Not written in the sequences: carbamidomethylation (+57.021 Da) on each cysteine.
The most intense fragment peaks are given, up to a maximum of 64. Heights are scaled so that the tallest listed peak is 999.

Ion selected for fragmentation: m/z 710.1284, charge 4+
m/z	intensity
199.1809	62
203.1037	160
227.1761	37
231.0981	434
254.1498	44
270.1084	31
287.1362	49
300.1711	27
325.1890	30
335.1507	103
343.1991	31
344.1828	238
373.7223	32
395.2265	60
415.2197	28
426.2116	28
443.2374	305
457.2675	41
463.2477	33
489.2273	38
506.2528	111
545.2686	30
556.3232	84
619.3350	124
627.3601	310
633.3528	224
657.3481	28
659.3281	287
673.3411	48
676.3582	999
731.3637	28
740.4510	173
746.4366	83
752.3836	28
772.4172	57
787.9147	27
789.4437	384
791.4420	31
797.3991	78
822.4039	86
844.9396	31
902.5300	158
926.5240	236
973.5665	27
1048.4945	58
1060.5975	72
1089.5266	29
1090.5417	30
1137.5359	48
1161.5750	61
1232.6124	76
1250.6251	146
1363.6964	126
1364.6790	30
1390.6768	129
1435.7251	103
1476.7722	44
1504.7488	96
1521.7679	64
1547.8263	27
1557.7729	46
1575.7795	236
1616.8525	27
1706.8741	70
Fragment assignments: y2 +CR (335.1507); y3 +K(carb) (506.2528); y4 +L (619.3350); y5 +G (676.3582); y6 +L (789.4437); y6²⁺ (395.2265); y7 +L (902.5300); y8 +A (973.5665); y9 +S (1060.5975); b2 +TE (231.0981); b3 +I (344.1828); b4 +I (457.2675); b6 +AE (657.3481); b14 (1364.6790); b15 +A (1435.7251); b17²⁺ +SA (797.3991); b18 +L (1706.8741); y3-NH3 (489.2273); y5-NH3 (659.3281); y6-NH3 (772.4172); b16-H2O (1504.7488); b17-H2O (1575.7795); b18-H2O²⁺ (844.9396); a2 (203.1037); II-CO internal (199.1809); II internal (227.1761); TGAG internal (287.1362); ASAL internal (343.1991); IAET internal (415.2197)
Best hit: TEIIAETGAGQHGVASALASALLGLK(carb)CR
P(correct): 90%
Modified residues: carbamylation on K26 | Theoretical neutral mass: 2836.4865 Da | Error: -0.7 ppm | Bonds covered: 16 of 27 | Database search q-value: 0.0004

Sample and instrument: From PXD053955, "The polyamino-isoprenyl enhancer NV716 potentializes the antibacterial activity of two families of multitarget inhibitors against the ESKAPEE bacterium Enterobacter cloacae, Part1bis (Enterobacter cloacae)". The sample was taken from Enterobacter cloacae. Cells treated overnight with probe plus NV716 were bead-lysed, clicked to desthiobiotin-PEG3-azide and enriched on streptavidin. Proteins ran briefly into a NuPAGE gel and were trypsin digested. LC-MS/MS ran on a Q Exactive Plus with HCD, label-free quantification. Experimental condition: strain: ATCC 23355; material: cell lysate; extract: streptavidin enrichment of click-labelled proteins. Protein cleavage by trypsin. The experiment used Q Exactive Plus as its mass spectrometer. Where isotope peaks gave a fragment's charge, it was converted to its singly charged m/z.